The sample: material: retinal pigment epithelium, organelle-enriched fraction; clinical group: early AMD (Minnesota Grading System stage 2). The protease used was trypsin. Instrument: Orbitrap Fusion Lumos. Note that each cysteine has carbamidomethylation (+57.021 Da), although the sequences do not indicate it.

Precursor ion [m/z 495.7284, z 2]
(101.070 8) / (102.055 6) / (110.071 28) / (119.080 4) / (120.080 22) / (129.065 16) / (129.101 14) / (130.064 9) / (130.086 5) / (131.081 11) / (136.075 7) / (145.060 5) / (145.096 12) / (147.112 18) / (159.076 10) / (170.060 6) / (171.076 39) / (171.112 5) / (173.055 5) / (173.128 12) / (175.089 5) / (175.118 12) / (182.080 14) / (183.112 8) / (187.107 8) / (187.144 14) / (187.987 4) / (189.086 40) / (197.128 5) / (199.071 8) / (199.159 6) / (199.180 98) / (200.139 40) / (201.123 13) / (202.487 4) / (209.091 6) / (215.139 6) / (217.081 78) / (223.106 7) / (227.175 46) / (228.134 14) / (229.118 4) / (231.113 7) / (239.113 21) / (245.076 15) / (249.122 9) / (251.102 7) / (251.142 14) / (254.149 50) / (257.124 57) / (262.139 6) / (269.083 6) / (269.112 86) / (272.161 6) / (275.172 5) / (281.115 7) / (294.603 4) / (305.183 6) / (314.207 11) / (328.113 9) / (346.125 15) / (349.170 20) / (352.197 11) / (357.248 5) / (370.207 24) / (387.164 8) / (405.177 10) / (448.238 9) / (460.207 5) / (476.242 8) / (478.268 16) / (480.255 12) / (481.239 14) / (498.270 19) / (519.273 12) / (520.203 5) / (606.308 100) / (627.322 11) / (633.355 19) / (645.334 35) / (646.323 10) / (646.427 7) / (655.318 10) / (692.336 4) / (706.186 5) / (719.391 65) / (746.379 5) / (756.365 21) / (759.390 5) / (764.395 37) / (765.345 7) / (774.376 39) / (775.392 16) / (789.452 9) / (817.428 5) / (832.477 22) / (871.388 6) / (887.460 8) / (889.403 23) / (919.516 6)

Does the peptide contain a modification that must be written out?
No modifications to list.

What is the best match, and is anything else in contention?
1. TDEFQLHT (confidence 99%)

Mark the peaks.
101.07: imm Q
102.06: y1-H2O
110.07: imm H
120.08: imm F
189.09: a2
199.07: b2-H2O
217.08: b2
239.11: y2-H2O
257.12: y2
328.11: b3-H2O
346.13: b3
352.20: y3-H2O
370.21: y3
387.16: int(EFQ-H2O)
405.18: int(EFQ)
480.26: y4-H2O
481.24: y4-NH3
498.27: y4
520.20: int(DEFQ)
627.32: y5-H2O
645.33: y5
756.37: y6-H2O
774.38: y6
871.39: b7
889.40: y7

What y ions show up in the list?
y2, y3, y4, y5, y6 and y7.

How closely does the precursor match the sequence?
Compared with the calculated m/z (495.7300), the error amounts to -3.2 ppm.